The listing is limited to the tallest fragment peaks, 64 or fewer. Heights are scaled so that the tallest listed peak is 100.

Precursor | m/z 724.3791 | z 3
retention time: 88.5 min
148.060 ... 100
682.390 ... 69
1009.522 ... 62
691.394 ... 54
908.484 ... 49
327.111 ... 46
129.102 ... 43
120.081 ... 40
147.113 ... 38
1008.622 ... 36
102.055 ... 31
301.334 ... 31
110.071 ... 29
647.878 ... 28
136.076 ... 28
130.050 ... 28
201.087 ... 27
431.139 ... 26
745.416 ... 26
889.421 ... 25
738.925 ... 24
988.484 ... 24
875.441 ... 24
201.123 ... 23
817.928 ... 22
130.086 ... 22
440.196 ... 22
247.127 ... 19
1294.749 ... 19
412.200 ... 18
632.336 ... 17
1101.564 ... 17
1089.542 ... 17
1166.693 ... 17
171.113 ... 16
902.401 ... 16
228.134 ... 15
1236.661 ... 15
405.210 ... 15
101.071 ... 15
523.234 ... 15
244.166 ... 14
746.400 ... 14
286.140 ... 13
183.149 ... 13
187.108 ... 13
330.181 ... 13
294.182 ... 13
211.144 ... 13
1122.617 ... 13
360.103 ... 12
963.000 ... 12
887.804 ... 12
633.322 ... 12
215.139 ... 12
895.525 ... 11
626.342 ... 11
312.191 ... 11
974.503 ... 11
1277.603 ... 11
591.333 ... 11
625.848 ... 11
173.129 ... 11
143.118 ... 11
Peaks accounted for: immonium Q (101.071), immonium E (102.055), y1-H2O (130.050), y1 (148.060), a2 (183.149), b2 (211.144), y2 (247.127), b3-H2O (294.182), b3 (312.191), int. EDD (360.103), int. AEDD (431.139), b12 2+ (647.878), b13-H2O 2+ (682.390), b13 2+ (691.394), b14-H2O 2+ (738.925), b18 2+ (963.000), b9 (1008.622), b11 (1166.693), b12 (1294.749)
Match: LPTISQRIVSAQSLAEDDVE (strong)
Mods: none | Calculated mass: 2170.1117 Da | Precursor mass error: +1.7 ppm | Backbone bonds with an ion: 8 of 19 | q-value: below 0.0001 | Species: Mus musculus | Neutral mass: 2170.115 Da
Looks chimeric with: VAGMDVELTVEER/2 at m/z 724.36, with b2 (171.113), b3 (228.134), y5 (633.322), y6 (746.400), y7 (875.441), y9 (1089.542), y11 (1277.603)

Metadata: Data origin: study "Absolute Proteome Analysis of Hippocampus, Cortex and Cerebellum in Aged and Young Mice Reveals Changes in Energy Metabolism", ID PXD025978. Biological source: Mus musculus. Digestion was done with trypsin. Mass spectrometer Q Exactive HF, fragmentation HCD.